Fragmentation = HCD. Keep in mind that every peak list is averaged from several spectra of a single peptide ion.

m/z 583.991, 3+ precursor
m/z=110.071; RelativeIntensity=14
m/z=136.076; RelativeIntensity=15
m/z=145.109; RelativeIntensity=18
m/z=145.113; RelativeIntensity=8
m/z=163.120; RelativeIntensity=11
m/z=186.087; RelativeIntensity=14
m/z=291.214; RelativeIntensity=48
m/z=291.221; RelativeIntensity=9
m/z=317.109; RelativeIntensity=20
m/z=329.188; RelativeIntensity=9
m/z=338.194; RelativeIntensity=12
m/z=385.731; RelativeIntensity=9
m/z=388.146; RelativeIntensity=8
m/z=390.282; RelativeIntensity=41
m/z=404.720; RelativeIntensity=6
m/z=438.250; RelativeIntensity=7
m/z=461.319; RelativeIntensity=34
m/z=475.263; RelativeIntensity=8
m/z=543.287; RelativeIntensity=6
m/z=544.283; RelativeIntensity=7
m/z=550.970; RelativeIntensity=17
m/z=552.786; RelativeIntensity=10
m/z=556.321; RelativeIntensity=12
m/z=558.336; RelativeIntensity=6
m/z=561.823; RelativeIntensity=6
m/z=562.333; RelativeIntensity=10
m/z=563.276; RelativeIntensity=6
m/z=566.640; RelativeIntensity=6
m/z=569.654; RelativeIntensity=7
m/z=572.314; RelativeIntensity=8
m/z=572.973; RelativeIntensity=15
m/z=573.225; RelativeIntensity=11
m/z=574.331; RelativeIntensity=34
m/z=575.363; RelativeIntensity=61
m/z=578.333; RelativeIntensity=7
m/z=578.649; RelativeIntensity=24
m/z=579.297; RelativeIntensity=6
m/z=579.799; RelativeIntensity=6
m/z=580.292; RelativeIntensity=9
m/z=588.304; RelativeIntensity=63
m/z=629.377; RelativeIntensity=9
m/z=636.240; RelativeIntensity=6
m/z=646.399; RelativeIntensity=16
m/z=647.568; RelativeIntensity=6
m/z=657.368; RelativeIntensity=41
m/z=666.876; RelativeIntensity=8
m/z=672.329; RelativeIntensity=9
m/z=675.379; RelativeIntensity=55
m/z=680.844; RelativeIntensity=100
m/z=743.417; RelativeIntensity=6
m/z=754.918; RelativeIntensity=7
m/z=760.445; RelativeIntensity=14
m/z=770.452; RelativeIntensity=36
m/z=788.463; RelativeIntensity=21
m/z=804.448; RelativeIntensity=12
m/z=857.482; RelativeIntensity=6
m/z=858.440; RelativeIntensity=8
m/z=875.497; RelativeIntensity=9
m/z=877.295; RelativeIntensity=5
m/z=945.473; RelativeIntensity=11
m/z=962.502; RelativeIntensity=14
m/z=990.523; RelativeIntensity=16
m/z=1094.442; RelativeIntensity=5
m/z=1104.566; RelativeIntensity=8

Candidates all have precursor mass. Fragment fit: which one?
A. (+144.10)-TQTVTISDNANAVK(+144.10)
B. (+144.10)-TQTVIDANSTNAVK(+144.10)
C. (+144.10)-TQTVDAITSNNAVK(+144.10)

Which one? A, (+144.10)-TQTVTISDNANAVK(+144.10).

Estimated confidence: 99%
What each peak is: 145.109 = cleaved tag, 186.087 = internal NA, 291.214 = y1, 317.109 = internal SDN, 388.146 = internal SDNA, 390.282 = y2, 461.319 = y3, 475.263 = b3, 556.321 = b4-H2O, 558.336 = y4-NH3, 574.331 = b4, 575.363 = y4, 629.377 = y5-NH3, 646.399 = y5, 657.368 = b5-H2O, 675.379 = b5, 743.417 = y6-NH3, 760.445 = y6, 770.452 = b6-H2O, 788.463 = b6, 857.482 = b7-H2O, 875.497 = b7, 945.473 = y8-NH3, 962.502 = y8, 990.523 = b8, 1104.566 = b9